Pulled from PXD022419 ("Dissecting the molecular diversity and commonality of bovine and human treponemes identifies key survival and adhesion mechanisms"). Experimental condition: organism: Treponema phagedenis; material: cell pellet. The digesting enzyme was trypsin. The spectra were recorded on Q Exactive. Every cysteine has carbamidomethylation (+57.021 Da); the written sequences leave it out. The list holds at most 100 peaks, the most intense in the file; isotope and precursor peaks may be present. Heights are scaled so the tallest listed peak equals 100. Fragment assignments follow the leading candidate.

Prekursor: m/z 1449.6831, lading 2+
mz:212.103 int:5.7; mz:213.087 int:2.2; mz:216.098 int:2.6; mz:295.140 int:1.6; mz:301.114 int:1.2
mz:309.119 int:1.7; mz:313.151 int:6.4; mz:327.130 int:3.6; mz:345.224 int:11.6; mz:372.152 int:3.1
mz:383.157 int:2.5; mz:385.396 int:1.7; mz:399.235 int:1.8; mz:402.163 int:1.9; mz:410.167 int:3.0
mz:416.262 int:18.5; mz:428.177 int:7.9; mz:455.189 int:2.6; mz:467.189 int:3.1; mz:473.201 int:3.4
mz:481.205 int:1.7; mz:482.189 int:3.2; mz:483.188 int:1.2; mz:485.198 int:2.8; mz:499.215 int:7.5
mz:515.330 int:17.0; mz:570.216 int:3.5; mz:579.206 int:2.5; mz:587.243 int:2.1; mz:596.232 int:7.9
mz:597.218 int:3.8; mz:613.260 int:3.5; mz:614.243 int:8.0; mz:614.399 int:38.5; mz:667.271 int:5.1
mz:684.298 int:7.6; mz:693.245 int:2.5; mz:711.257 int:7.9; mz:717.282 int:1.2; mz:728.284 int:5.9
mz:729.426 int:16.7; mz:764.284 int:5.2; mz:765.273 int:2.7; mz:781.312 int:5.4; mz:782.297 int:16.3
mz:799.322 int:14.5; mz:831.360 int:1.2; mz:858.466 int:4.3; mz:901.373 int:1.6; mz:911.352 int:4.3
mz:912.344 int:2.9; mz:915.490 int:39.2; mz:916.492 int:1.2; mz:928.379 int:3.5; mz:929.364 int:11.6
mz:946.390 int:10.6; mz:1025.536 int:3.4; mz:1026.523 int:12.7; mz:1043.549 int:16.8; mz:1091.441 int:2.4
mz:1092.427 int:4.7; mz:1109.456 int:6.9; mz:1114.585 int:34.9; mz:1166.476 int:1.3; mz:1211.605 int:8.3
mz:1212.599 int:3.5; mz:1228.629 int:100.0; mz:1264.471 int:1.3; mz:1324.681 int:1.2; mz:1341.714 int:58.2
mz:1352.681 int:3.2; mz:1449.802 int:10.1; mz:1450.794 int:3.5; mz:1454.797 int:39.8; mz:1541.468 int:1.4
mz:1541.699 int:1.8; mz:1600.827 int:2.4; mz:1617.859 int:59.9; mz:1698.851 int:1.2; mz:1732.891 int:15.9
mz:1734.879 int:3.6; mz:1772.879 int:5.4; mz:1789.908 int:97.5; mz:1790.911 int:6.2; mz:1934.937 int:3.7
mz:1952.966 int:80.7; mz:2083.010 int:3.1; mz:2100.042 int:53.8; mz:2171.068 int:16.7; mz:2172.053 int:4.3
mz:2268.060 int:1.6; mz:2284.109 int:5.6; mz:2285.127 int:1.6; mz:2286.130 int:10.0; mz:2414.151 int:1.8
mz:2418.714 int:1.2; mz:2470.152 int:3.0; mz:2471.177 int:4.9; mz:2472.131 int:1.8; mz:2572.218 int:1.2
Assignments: 345.224 (y3+ +GIR), 416.262 (y4+ +A), 515.330 (y5+ +V), 614.399 (y6+ +V), 729.426 (y7+ +D), 858.466 (y8+ +E), 915.490 (y9+ +G), 1043.549 (y10+ +Q), 1114.585 (y11+ +A), 1228.629 (y12+ +N), 1341.714 (y13+ +I), 1454.797 (y14+ +L), 1617.859 (y15+ +Y), 1732.891 (y16+ +D), 1789.908 (y17+ +G), 1952.966 (y18+ +Y), 2100.042 (y19+ +F), 2171.068 (y20+ +A), 2414.151 (y22+ +EN), 2572.218 (y24+ +TG), 213.087 (b2+ +DP), 327.130 (b3+ +N), 428.177 (b4+ +T), 485.198 (b5+ +G), 614.243 (b6+ +E), 728.284 (b7+ +N), 799.322 (b8+ +A), 946.390 (b9+ +F), 1109.456 (b10+ +Y), 1166.476 (b11+ +G), 399.235 (y4-NH3+), 1025.536 (y10-H2O+), 1026.523 (y10-NH3+), 1211.605 (y12-NH3+), 1324.681 (y13-NH3+), 1600.827 (y15-NH3+), 1772.879 (y17-NH3+), 2083.010 (y19-NH3+), 309.119 (b3-H2O+), 410.167 (b4-H2O+), 467.189 (b5-H2O+), 596.232 (b6-H2O+), 597.218 (b6-NH3+), 711.257 (b7-NH3+), 781.312 (b8-H2O+), 782.297 (b8-NH3+), 928.379 (b9-H2O+), 929.364 (b9-NH3+), 1091.441 (b10-H2O+), 1092.427 (b10-NH3+), 1264.471 (b12-NH3+), 212.103 (internal-PN), 216.098 (internal-NT), 295.140 (internal-PNT-H2O), 301.114 (internal-GEN), 313.151 (internal-PNT), 372.152 (internal-GENA), 402.163 (internal-NTGE), 483.188 (internal-FYGD), 499.215 (internal-PNTGE), 613.260 (internal-PNTGEN), 916.492 (y9+ 13C), 1212.599 (y12-NH3+ 13C), 1790.911 (y17+ 13C)
Rank 1: DPNTGENAFYGDYLINAQGEDVVAGIR
Certainty: very high
PTMs: none
Molecular formula: C126H188N34O45
Calculated mass: 2897.3468 Da
Bonds covered: 23 of 26
Residues the ladder does not order: D1-P2, G25-R27